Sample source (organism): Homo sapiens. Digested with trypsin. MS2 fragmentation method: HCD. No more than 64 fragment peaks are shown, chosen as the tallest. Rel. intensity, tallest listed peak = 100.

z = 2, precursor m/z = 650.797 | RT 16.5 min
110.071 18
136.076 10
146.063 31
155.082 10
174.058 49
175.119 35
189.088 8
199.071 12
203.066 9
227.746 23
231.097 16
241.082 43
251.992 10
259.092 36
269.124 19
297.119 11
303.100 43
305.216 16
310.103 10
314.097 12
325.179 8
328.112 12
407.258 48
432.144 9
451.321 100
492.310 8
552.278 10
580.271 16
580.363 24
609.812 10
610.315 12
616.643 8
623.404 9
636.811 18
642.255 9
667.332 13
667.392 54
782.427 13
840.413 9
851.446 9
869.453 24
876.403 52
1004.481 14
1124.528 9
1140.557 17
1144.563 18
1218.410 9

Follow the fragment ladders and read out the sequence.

Taking the precursor at m/z 650.797 with its charge of 2+, we get a neutral mass of 1299.579 Da.

y series | from C-terminus | start H2O + H+ (19.018):
y1 451.321: +432.303 = K(+304.21)
y2 580.363: +129.042 = E
y3 667.392: +87.029 = S
y4 782.427: +115.035 = D
y5 869.453: +87.026 = S
MH+ minus the last y ion: 431.13 = residues not identified by this step

b series, N-terminal residue first, counted from a proton (1.007):
b1 174.058: +173.051 = M with the terminal +42.01
b2 303.100: +129.042 = E
b3 432.144: +129.044 = E

Result: [Acetyl]-MEESDSEK[TMTpro], 1299.583 Da (calculated).

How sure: 0.99
Ion assignments: 451.321 y1 | 580.363 y2 | 667.392 y3 | 782.427 y4 | 869.453 y5 | 174.058 b1 | 303.100 b2 | 432.144 b3 | 851.446 y5-H2O | 146.063 a1 | 305.216 tag ion